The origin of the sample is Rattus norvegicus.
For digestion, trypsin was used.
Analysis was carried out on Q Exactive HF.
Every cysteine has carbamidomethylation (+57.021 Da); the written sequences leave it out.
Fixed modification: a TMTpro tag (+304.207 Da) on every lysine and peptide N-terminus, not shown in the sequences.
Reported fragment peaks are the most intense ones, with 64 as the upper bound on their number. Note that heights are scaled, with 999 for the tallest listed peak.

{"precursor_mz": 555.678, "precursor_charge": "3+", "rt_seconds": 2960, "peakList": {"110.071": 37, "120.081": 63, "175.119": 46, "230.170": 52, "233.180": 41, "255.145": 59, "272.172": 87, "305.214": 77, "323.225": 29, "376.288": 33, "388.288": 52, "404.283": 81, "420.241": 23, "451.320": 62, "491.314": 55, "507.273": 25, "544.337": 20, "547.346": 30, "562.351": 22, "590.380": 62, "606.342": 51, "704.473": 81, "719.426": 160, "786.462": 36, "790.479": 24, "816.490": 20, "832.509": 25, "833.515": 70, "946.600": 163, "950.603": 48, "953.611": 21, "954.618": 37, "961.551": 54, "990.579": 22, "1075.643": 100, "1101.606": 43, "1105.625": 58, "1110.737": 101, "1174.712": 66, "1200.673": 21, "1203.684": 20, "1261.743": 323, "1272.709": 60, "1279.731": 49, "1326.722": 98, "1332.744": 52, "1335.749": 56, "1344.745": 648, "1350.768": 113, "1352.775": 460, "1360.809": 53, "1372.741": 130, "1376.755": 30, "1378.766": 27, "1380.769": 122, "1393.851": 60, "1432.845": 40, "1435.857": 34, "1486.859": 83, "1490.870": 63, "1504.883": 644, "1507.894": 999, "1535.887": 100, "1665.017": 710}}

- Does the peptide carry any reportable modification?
  The answer is no.

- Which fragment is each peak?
  175.12 [y1 +R]; 272.17 [y2 +P]; 704.47 [y3 +K]; 833.52 [y4 +E]; 946.60 [y5 +I]; 1075.64 [y6 +E]; 1174.71 [y7 +V]; 1261.74 [y8 +S]; 404.28 [b1 +V]; 491.31 [b2 +S]; 590.38 [b3 +V]; 719.43 [b4 +E]; 832.51 [b5 +I]; 961.55 [b6 +E]; 1393.85 [b7 +K]; 255.15 [y2-NH3]; 816.49 [y4-NH3]; 376.29 [a1]; 1665.02 [p]; 305.21 [cleaved tag]

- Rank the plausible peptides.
  VSVEIEKPR
Estimated confidence: 99%

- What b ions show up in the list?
  b1, b2, b3, b4, b5, b6 and b7.

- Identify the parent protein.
  Ketohexokinase (Khk, Q02974), residues 168 to 176; number of other genes with the same peptide: 1.

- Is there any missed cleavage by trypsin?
  Zero.